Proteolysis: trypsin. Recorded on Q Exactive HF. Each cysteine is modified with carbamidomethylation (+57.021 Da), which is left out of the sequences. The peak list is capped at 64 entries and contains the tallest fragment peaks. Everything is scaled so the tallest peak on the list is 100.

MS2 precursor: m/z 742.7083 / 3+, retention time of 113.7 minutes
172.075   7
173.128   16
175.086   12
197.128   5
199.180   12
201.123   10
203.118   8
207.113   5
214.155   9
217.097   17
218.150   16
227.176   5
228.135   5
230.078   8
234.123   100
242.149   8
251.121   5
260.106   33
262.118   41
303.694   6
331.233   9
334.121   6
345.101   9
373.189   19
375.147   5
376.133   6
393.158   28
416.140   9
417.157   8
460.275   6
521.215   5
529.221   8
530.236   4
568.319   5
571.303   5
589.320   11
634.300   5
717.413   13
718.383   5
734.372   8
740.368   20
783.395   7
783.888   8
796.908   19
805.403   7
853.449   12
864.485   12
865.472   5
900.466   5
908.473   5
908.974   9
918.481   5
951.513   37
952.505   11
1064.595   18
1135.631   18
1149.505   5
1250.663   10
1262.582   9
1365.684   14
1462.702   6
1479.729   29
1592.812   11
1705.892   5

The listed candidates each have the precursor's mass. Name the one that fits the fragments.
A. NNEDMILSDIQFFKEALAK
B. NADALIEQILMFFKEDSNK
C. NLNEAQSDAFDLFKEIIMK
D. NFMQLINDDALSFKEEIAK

D.

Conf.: high
Fragment annotation: {"y(2)": 218.150, "y(3)": 331.233, "y(4)": 460.275, "y(5)": 589.320, "y(6)": 717.413, "y(7)": 864.485, "y(8)": 951.513, "y(9)": 1064.595, "y(10)": 1135.631, "y(10)++": 568.319, "y(11)": 1250.663, "y(12)": 1365.684, "y(13)": 1479.729, "y(13)++": 740.368, "y(14)": 1592.812, "y(14)++": 796.908, "y(15)": 1705.892, "y(15)++": 853.449, "b(2)": 262.118, "b(3)": 393.158, "b(4)": 521.215, "b(5)": 634.300, "y(2)-NH3": 201.123, "y(5)-H2O": 571.303, "y(13)-NH3": 1462.702, "y(16)-H2O++": 908.473, "y(16)-NH3++": 908.974, "b(3)-H2O": 375.147, "b(3)-NH3": 376.133, "a(2)": 234.123, "internal-LI-CO": 199.180, "internal-QL-CO": 214.155, "internal-LI": 227.176, "internal-IN": 228.135, "internal-ND": 230.078, "internal-QL": 242.149, "internal-MQ": 260.106, "internal-NDD": 345.101, "internal-MQL": 373.189, "internal-NDDA": 416.140}